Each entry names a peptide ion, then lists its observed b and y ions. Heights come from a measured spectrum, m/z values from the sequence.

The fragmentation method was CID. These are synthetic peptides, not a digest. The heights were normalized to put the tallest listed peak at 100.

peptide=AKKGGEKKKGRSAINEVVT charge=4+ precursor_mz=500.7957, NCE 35
1) 955.605 = 1 <b_9>
2) 891.521 = 1 <b_17^2>
3) 841.987 = 1 <b_16^2>
4) 827.510 = 1 <b_8>
5) 779.949 = 1 <y_14^2>
6) 777.465 = 1 <b_15^2>
7) 715.428 = 1 <y_13^2>
8) 699.415 = 1 <b_7>
9) 628.383 = 100 <b_12^2>
10) 627.706 = 1 <b_18^3>
11) 587.333 = 1 <y_11^2>
12) 584.867 = 1 <b_11^2>
13) 571.320 = 1 <b_6>
14) 561.660 = 3 <b_16^3>
15) 558.316 = 1 <y_16^3>
16) 539.309 = 1 <y_15^3>
17) 520.302 = 1 <y_14^3>
18) 518.646 = 1 <b_15^3>
19) 494.775 = 1 <y_9^2>
20) 480.632 = 1 <b_14^3>
21) 478.306 = 1 <b_9^2>
22) 477.288 = 1 <y_13^3>
23) 442.277 = 1 <b_5>
24) 419.258 = 1 <b_12^3>
25) 414.259 = 1 <b_8^2>
26) 390.247 = 1 <b_11^3>
27) 385.256 = 1 <b_4>
28) 350.211 = 1 <b_7^2>
29) 338.214 = 1 <b_10^3>
30) 328.234 = 1 <b_3>
31) 318.202 = 1 <y_3>
32) 276.508 = 1 <b_8^3>
33) 219.134 = 1 <y_2>
34) 200.139 = 1 <b_2>

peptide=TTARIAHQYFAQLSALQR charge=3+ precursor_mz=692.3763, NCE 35
1) 1388.707 = 1 <b_12>
2) 1324.701 = 2 <y_11>
3) 1260.648 = 2 <b_11>
4) 1196.642 = 13 <y_10>
5) 1189.611 = 1 <b_10>
6) 1042.543 = 5 <b_9>
7) 1033.579 = 36 <y_9>
8) 987.537 = 2 <y_17^2>
9) 937.013 = 3 <y_16^2>
10) 901.495 = 10 <y_15^2>
11) 886.976 = 52 <b_16^2>
12) 886.510 = 52 <y_8>
13) 879.480 = 11 <b_8>
14) 830.434 = 10 <b_15^2>
15) 823.444 = 3 <y_14^2>
16) 815.473 = 36 <y_7>
17) 794.915 = 21 <b_14^2>
18) 766.902 = 3 <y_13^2>
19) 751.421 = 100 <b_7>
20) 751.399 = 100 <b_13^2>
21) 731.383 = 31 <y_12^2>
22) 687.415 = 24 <y_6>
23) 662.854 = 16 <y_11^2>
24) 630.828 = 66 <b_11^2>
25) 614.362 = 15 <b_6>
26) 598.825 = 11 <y_10^2>
27) 595.309 = 58 <b_10^2>
28) 574.331 = 56 <y_5>
29) 543.325 = 5 <b_5>
30) 521.775 = 72 <b_9^2>
31) 517.293 = 1 <y_9^2>
32) 487.299 = 18 <y_4>
33) 443.759 = 2 <y_8^2>
34) 440.243 = 62 <b_8^2>
35) 430.241 = 4 <b_4>
36) 416.262 = 33 <y_3>
37) 408.240 = 2 <y_7^2>
38) 376.214 = 5 <b_7^2>
39) 344.211 = 1 <y_6^2>
40) 303.178 = 4 <y_2>
41) 274.140 = 1 <b_3>
42) 272.166 = 3 <b_5^2>
43) 244.153 = 1 <y_4^2>
44) 203.103 = 1 <b_2>

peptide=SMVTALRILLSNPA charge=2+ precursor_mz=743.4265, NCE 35
1) 1398.814 = 1 <y_13>
2) 1396.798 = 1 <b_13>
3) 1299.745 = 24 <b_12>
4) 1267.773 = 2 <y_12>
5) 1185.702 = 18 <b_11>
6) 1168.705 = 2 <y_11>
7) 1098.670 = 29 <b_10>
8) 1067.657 = 2 <y_10>
9) 996.620 = 4 <y_9>
10) 985.586 = 29 <b_9>
11) 883.536 = 5 <y_8>
12) 872.502 = 5 <b_8>
13) 759.418 = 3 <b_7>
14) 727.435 = 11 <y_7>
15) 698.903 = 100 <b_13^2>
16) 650.376 = 9 <b_12^2>
17) 634.390 = 7 <y_12^2>
18) 614.351 = 12 <y_6>
19) 603.317 = 4 <b_6>
20) 593.355 = 4 <b_11^2>
21) 549.839 = 6 <b_10^2>
22) 534.332 = 2 <y_10^2>
23) 501.267 = 18 <y_5>
24) 493.297 = 5 <b_9^2>
25) 490.233 = 1 <b_5>
26) 442.272 = 2 <y_8^2>
27) 419.196 = 1 <b_4>
28) 388.183 = 10 <y_4>
29) 380.213 = 1 <b_7^2>
30) 318.148 = 2 <b_3>
31) 301.151 = 6 <y_3>
32) 219.080 = 1 <b_2>

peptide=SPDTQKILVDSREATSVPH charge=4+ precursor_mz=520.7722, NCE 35
1) 1098.517 = 1 <y_10>
2) 1097.584 = 1 <b_10>
3) 983.490 = 1 <y_9>
4) 982.557 = 1 <b_9>
5) 948.495 = 1 <y_17^2>
6) 914.476 = 4 <b_17^2>
7) 896.458 = 1 <y_8>
8) 890.981 = 1 <y_16^2>
9) 883.488 = 6 <b_8>
10) 864.942 = 5 <b_16^2>
11) 840.457 = 1 <y_15^2>
12) 821.426 = 2 <b_15^2>
13) 776.428 = 2 <y_14^2>
14) 770.404 = 15 <b_7>
15) 740.357 = 1 <y_7>
16) 735.383 = 2 <b_13^2>
17) 712.381 = 17 <y_13^2>
18) 657.320 = 22 <b_6>
19) 655.839 = 83 <y_12^2>
20) 642.337 = 8 <b_18^3>
21) 611.315 = 4 <y_6>
22) 599.297 = 64 <y_11^2>
23) 594.323 = 23 <y_16^3>
24) 592.812 = 3 <b_11^2>
25) 560.641 = 5 <y_15^3>
26) 549.762 = 63 <y_10^2>
27) 547.953 = 4 <b_15^3>
28) 540.278 = 8 <y_5>
29) 529.225 = 6 <b_5>
30) 492.249 = 100 <y_9^2>
31) 475.256 = 10 <y_13^3>
32) 448.733 = 4 <y_8^2>
33) 447.577 = 3 <b_12^3>
34) 442.248 = 24 <b_8^2>
35) 439.230 = 8 <y_4>
36) 437.561 = 7 <y_12^3>
37) 401.167 = 5 <b_4>
38) 399.867 = 8 <y_11^3>
39) 385.706 = 12 <b_7^2>
40) 352.198 = 2 <y_3>
41) 329.164 = 2 <b_6^2>
42) 328.502 = 2 <y_9^3>
43) 306.161 = 1 <y_6^2>
44) 300.119 = 4 <b_3>
45) 299.491 = 2 <y_8^3>
46) 270.642 = 1 <y_5^2>
47) 253.130 = 22 <y_2>
48) 220.119 = 1 <y_4^2>
49) 185.092 = 6 <b_2>
50) 156.077 = 6 <y_1>

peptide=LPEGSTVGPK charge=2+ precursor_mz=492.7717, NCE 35
1) 871.452 = 4 <y_9>
2) 838.430 = 1 <b_9>
3) 774.399 = 16 <y_8>
4) 741.378 = 1 <b_8>
5) 684.356 = 1 <b_7>
6) 645.357 = 8 <y_7>
7) 588.335 = 1 <y_6>
8) 585.288 = 1 <b_6>
9) 501.303 = 1 <y_5>
10) 436.230 = 100 <y_9^2>
11) 400.255 = 1 <y_4>
12) 397.208 = 1 <b_4>
13) 387.703 = 1 <y_8^2>
14) 340.187 = 3 <b_3>
15) 323.182 = 1 <y_7^2>
16) 301.187 = 3 <y_3>
17) 294.671 = 1 <y_6^2>
18) 251.155 = 1 <y_5^2>
19) 244.166 = 1 <y_2>
20) 211.144 = 3 <b_2>
21) 147.113 = 1 <y_1>

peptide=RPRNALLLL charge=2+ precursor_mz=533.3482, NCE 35
1) 934.594 = 2 <b_8>
2) 909.588 = 12 <y_8>
3) 821.510 = 10 <b_7>
4) 812.535 = 13 <y_7>
5) 708.426 = 3 <b_6>
6) 656.434 = 1 <y_6>
7) 595.342 = 1 <b_5>
8) 542.391 = 1 <y_5>
9) 524.305 = 64 <b_4>
10) 471.354 = 1 <y_4>
11) 467.801 = 100 <b_8^2>
12) 455.298 = 1 <y_8^2>
13) 411.259 = 52 <b_7^2>
14) 410.262 = 6 <b_3>
15) 358.270 = 1 <y_3>
16) 354.717 = 15 <b_6^2>
17) 298.175 = 5 <b_5^2>
18) 262.656 = 4 <b_4^2>
19) 254.161 = 13 <b_2>
20) 245.186 = 13 <y_2>

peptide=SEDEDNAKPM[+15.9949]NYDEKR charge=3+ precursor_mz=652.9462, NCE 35
1) 1654.617 = 1 <b_14>
2) 1410.548 = 1 <b_12>
3) 1267.610 = 1 <y_10>
4) 1247.484 = 1 <b_11>
5) 1196.573 = 1 <y_9>
6) 1133.442 = 1 <b_10>
7) 1068.478 = 4 <y_8>
8) 986.406 = 1 <b_9>
9) 971.425 = 1 <y_7>
10) 891.860 = 1 <b_15^2>
11) 889.353 = 2 <b_8>
12) 870.878 = 100 <y_14^2>
13) 827.812 = 2 <b_14^2>
14) 824.390 = 2 <y_6>
15) 813.365 = 20 <y_13^2>
16) 763.291 = 2 <b_13^2>
17) 761.258 = 3 <b_7>
18) 748.844 = 27 <y_12^2>
19) 710.347 = 1 <y_5>
20) 705.778 = 1 <b_12^2>
21) 691.330 = 17 <y_11^2>
22) 690.221 = 1 <b_6>
23) 634.309 = 13 <y_10^2>
24) 624.246 = 2 <b_11^2>
25) 598.790 = 13 <y_9^2>
26) 576.178 = 4 <b_5>
27) 567.224 = 1 <b_10^2>
28) 547.283 = 3 <y_4>
29) 534.743 = 12 <y_8^2>
30) 493.707 = 1 <b_9^2>
31) 486.216 = 1 <y_7^2>
32) 461.151 = 2 <b_4>
33) 445.180 = 1 <b_8^2>
34) 432.257 = 3 <y_3>
35) 412.698 = 1 <y_6^2>
36) 355.677 = 1 <y_5^2>
37) 332.109 = 5 <b_3>
38) 303.214 = 5 <y_2>
39) 274.145 = 1 <y_4^2>
40) 217.082 = 7 <b_2>
41) 216.632 = 1 <y_3^2>

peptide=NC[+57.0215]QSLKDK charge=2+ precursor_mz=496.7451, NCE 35
1) 878.440 = 8 <y_7>
2) 846.377 = 50 <b_7>
3) 731.350 = 6 <b_6>
4) 718.409 = 79 <y_6>
5) 603.255 = 13 <b_5>
6) 590.351 = 66 <y_5>
7) 503.319 = 7 <y_4>
8) 490.171 = 16 <b_4>
9) 439.724 = 100 <y_7^2>
10) 423.692 = 7 <b_7^2>
11) 403.139 = 20 <b_3>
12) 390.235 = 30 <y_3>
13) 275.081 = 47 <b_2>
14) 262.140 = 40 <y_2>
15) 252.163 = 1 <y_4^2>
16) 147.113 = 10 <y_1>

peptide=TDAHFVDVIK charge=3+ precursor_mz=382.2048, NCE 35
1) 885.410 = 3 <b_8>
2) 786.342 = 1 <b_7>
3) 720.429 = 5 <y_6>
4) 671.315 = 1 <b_6>
5) 573.361 = 3 <y_5>
6) 572.246 = 1 <b_5>
7) 499.751 = 1 <b_9^2>
8) 474.292 = 9 <y_4>
9) 464.766 = 100 <y_8^2>
10) 443.209 = 1 <b_8^2>
11) 429.248 = 6 <y_7^2>
12) 425.178 = 3 <b_4>
13) 393.674 = 3 <b_7^2>
14) 360.718 = 9 <y_6^2>
15) 359.265 = 4 <y_3>
16) 336.161 = 1 <b_6^2>
17) 288.119 = 1 <b_3>
18) 287.184 = 1 <y_5^2>
19) 286.627 = 1 <b_5^2>
20) 260.197 = 1 <y_2>
21) 237.650 = 1 <y_4^2>
22) 217.082 = 10 <b_2>
23) 213.093 = 1 <b_4^2>
24) 180.136 = 1 <y_3^2>
25) 147.113 = 2 <y_1>

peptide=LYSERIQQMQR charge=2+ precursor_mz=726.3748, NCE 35
1) 1277.631 = 49 <b_10>
2) 1175.595 = 7 <y_9>
3) 1149.572 = 25 <b_9>
4) 1088.563 = 1 <y_8>
5) 1018.532 = 33 <b_8>
6) 959.520 = 3 <y_7>
7) 890.473 = 29 <b_7>
8) 803.419 = 65 <y_6>
9) 762.414 = 9 <b_6>
10) 690.335 = 100 <y_5>
11) 649.330 = 25 <b_5>
12) 639.319 = 39 <b_10^2>
13) 588.301 = 9 <y_9^2>
14) 575.290 = 9 <b_9^2>
15) 562.277 = 27 <y_4>
16) 493.229 = 4 <b_4>
17) 480.264 = 73 <y_7^2>
18) 434.218 = 11 <y_3>
19) 402.213 = 6 <y_6^2>
20) 381.711 = 5 <b_6^2>
21) 364.187 = 7 <b_3>
22) 325.169 = 2 <b_5^2>
23) 303.178 = 4 <y_2>
24) 277.155 = 13 <b_2>

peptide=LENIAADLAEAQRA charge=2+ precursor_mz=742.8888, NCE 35
1) 1242.644 = 10 <y_12>
2) 1239.622 = 29 <b_12>
3) 1128.601 = 10 <y_11>
4) 1111.563 = 21 <b_11>
5) 1040.526 = 40 <b_10>
6) 1015.517 = 100 <y_10>
7) 944.480 = 84 <y_9>
8) 911.483 = 46 <b_9>
9) 873.442 = 58 <y_8>
10) 840.446 = 30 <b_8>
11) 758.416 = 31 <y_7>
12) 727.362 = 15 <b_7>
13) 698.365 = 95 <b_13^2>
14) 686.347 = 5 <y_13^2>
15) 645.331 = 63 <y_6>
16) 621.826 = 6 <y_12^2>
17) 612.335 = 25 <b_6>
18) 574.294 = 78 <y_5>
19) 541.298 = 35 <b_5>
20) 508.262 = 1 <y_10^2>
21) 470.261 = 21 <b_4>
22) 445.252 = 56 <y_4>
23) 437.225 = 1 <y_8^2>
24) 374.215 = 21 <y_3>
25) 357.177 = 18 <b_3>
26) 246.156 = 13 <y_2>
27) 243.134 = 5 <b_2>

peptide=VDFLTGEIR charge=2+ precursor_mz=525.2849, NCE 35
1) 950.494 = 10 <y_8>
2) 875.451 = 4 <b_8>
3) 835.467 = 47 <y_7>
4) 762.367 = 11 <b_7>
5) 688.399 = 40 <y_6>
6) 633.324 = 3 <b_6>
7) 576.303 = 32 <b_5>
8) 575.315 = 100 <y_5>
9) 475.255 = 35 <b_4>
10) 474.267 = 58 <y_4>
11) 418.237 = 22 <y_7^2>
12) 417.246 = 5 <y_3>
13) 362.171 = 23 <b_3>
14) 288.203 = 22 <y_2>
15) 288.161 = 22 <y_5^2>
16) 215.103 = 14 <b_2>
17) 175.119 = 4 <y_1>

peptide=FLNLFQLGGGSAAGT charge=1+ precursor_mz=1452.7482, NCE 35
1) 1333.690 = 41 <b_14>
2) 1305.680 = 2 <y_14>
3) 1276.668 = 100 <b_13>
4) 1205.631 = 42 <b_12>
5) 1192.596 = 8 <y_13>
6) 1134.594 = 25 <b_11>
7) 1078.553 = 4 <y_12>
8) 1047.562 = 14 <b_10>
9) 990.541 = 13 <b_9>
10) 965.469 = 8 <y_11>
11) 933.519 = 11 <b_8>
12) 876.498 = 26 <b_7>
13) 818.400 = 13 <y_10>
14) 763.414 = 7 <b_6>
15) 690.342 = 13 <y_9>
16) 635.355 = 1 <b_5>
17) 577.258 = 3 <y_8>
18) 520.236 = 1 <y_7>
19) 488.287 = 1 <b_4>
20) 463.215 = 1 <y_6>

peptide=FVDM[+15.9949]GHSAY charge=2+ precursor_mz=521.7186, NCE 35
1) 895.361 = 4 <y_8>
2) 861.356 = 20 <b_8>
3) 796.293 = 100 <y_7>
4) 790.319 = 10 <b_7>
5) 703.287 = 7 <b_6>
6) 681.266 = 11 <y_6>
7) 566.228 = 1 <b_5>
8) 534.231 = 7 <y_5>
9) 509.206 = 6 <b_4>
10) 477.209 = 2 <y_4>
11) 448.184 = 3 <y_8^2>
12) 431.182 = 32 <b_8^2>
13) 398.650 = 3 <y_7^2>
14) 395.663 = 2 <b_7^2>
15) 362.171 = 8 <b_3>
16) 352.147 = 1 <b_6^2>
17) 341.137 = 2 <y_6^2>
18) 340.150 = 3 <y_3>
19) 267.619 = 1 <y_5^2>
20) 253.118 = 11 <y_2>
21) 247.144 = 27 <b_2>
22) 239.108 = 1 <y_4^2>
23) 182.081 = 16 <y_1>